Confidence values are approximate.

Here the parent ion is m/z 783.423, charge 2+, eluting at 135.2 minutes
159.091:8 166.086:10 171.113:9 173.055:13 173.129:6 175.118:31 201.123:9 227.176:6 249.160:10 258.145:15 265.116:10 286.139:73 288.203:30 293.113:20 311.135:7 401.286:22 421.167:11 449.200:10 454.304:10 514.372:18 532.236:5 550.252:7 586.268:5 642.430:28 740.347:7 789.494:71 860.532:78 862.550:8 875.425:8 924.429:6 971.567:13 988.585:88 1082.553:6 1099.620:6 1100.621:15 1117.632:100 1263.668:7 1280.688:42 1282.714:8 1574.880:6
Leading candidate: DGLYEQAFQLLLR
Confidence: 90%
Lower-ranked matches: n/a
Calculated mass: 1564.8249 Da
Intensity explained: 83%
Bonds covered: 11 of 12
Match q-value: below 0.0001
Measured neutral mass: 1564.831 Da
Order not shown by the fragments: D1-G2
Ion assignments:
y9	1117.632
y8	988.585
y7	860.532
b3	286.139
y6	789.494
y10	1280.688
y1	175.118
y2	288.203
y5	642.430
y3	401.286
internal-YE	293.113
y4	514.372
a3	258.145
b2	173.055
y8-17	971.567
internal-YEQ	421.167
b4	449.200
internal-YE-28	265.116
internal-GL	171.113
y10-17	1263.668
internal-LL	227.176
y9-18	1099.620

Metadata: Source species: Cricetulus griseus. The sample: strain: CHO-K1 (monoclonal antibody producing); material: cells; medium: SFM-II; treatment: temperature shift to 31 °C. The protein sample was treated with trypsin for digestion. The instrument was Orbitrap Eclipse, and the fragmentation method was HCD.